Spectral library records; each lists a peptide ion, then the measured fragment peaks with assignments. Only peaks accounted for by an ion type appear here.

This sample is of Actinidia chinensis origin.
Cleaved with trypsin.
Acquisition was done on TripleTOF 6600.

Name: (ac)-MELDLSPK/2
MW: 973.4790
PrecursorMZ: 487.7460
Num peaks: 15
101.107 4 K immonium
102.055 11 E immonium
104.055 10 M immonium
146.062 23 a1
174.057 29 b1
244.163 15 y2
303.099 18 b2
331.197 27 y3
416.178 7 b3
444.277 11 y4
531.208 5 b4
559.305 53 y5
672.391 66 y6
783.425 18 y7-H2O
801.435 100 y7
Probability correct: 0.99

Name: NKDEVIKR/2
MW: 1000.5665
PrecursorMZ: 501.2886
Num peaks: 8
358.168 11 b3
416.292 11 y3
492.778 39 p-NH3 2+
515.359 11 y4
586.273 7 b5
644.411 29 y5
759.436 100 y6
827.466 7 b7
Probability correct: 0.99

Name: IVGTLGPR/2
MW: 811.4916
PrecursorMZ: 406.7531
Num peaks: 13
185.165 25 a2
213.159 17 b2
270.179 1 b3
272.168 2 y2
329.193 5 y3
371.228 2 b4
397.750 3 p-H2O 2+
442.276 4 y4
543.320 2 y5
582.333 3 y6-H2O
600.348 100 y6
681.394 2 y7-H2O
699.417 21 y7
Probability correct: 0.99

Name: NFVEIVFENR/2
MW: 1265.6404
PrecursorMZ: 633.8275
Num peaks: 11
120.080 50 F immonium
234.123 75 a2
262.120 100 b2
361.181 75 b3
473.200 31 b4-NH3
490.233 25 b4
565.273 51 y4
664.336 56 y5
777.419 56 y6
906.456 94 y7
1005.544 44 y8
Probability correct: 0.99